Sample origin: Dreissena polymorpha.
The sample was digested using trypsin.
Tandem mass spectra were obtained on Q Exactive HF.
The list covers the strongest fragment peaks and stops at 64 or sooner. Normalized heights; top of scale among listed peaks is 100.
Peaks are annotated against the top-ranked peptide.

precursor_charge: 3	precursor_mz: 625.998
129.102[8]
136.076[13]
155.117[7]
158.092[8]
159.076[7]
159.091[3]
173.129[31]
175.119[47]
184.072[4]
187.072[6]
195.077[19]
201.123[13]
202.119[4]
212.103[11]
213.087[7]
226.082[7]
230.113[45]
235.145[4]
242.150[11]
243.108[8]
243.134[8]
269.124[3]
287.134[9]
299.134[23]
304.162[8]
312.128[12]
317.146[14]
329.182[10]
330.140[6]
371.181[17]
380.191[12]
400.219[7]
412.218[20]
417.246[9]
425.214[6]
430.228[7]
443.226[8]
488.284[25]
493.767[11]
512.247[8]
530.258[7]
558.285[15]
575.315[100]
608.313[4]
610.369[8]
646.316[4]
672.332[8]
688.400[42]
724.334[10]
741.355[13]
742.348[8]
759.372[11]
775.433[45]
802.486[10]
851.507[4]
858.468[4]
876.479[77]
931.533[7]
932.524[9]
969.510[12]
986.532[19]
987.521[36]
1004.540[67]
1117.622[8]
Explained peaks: 175.119 y1+ +R | 304.162 y2+ +E | 417.246 y3+ +L | 488.284 y4+ +A | 575.315 y5+ +S | 688.400 y6+ +I | 775.433 y7+ +S | 876.479 y8+ +T | 1004.540 y9+ +Q | 1117.622 y10+ +I | 230.113 b2+ +TQ | 317.146 b3+ +S | 430.228 b4+ +I | 558.285 b5+ +Q | 672.332 b6+ +N | 158.092 y1-NH3+ | 287.134 y2-NH3+ | 400.219 y3-NH3+ | 858.468 y8-H2O+ | 986.532 y9-H2O+ | 987.521 y9-NH3+ | 493.767 y9-H2O++ | 212.103 b2-H2O+ | 213.087 b2-NH3+ | 299.134 b3-H2O+ | 412.218 b4-H2O+ | 741.355 b7-H2O+ | 202.119 a2+ | 159.076 int(SA) | 173.129 int(SI-CO) | 201.123 int(SI) | 242.150 int(IQ) | 243.108 int(QN) | 243.134 int(LE) | 312.128 int(QNS-H2O) | 329.182 int(QSI) | 330.140 int(QNS) | 443.226 int(SIQN)
Call: TQSIQNSIQTSISALER
Probability: 99%
Modifications: none
Chemical formula: C77H134N24O30
Calculated mass: 1874.9698 Da
Share of listed intensity explained: 79%
Bonds covered: 15 of 16
Precursor neutral mass: 1874.972 Da
Residues whose order the peaks leave open: T1-Q2